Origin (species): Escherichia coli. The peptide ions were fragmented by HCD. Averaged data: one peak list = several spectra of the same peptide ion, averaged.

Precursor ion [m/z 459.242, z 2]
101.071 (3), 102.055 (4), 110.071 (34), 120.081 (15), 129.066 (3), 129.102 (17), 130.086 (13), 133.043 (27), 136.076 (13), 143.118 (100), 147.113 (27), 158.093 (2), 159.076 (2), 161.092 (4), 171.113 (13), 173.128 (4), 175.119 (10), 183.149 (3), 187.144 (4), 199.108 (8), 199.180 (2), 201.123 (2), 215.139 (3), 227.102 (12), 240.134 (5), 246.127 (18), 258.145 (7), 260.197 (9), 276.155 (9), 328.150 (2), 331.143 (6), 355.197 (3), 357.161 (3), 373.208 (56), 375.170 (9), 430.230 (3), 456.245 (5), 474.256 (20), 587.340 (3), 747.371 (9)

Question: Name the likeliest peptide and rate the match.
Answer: GIC[Carbamidomethyl]LTPEK [high]

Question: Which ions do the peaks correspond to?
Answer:
102.055	Imm-E
129.102	y1-H2O
130.086	y1-NH3
133.043	Imm-C(cam)
143.118	a2
147.113	y1
171.113	b2
187.144	int(LT-CO)
199.108	int(TP)
215.139	int(LT)
227.102	int(PE)
258.145	y2-H2O
276.155	y2
328.150	int(TPE)
331.143	b3
355.197	y3-H2O
357.161	int(C[Carbamidomethyl]LT-H2O)
373.208	y3
375.170	int(C[Carbamidomethyl]LT)
456.245	y4-H2O
474.256	y4
587.340	y5
747.371	y6

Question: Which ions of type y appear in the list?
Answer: y1, y2, y3, y4, y5 and y6.

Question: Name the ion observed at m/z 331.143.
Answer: m/z 331.143 = b3; the first 3 residues (GIC), charge 1+.

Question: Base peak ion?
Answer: The signal at m/z 143.118 is annotated a2: the first 2 residues (GI), charge 1+, minus CO.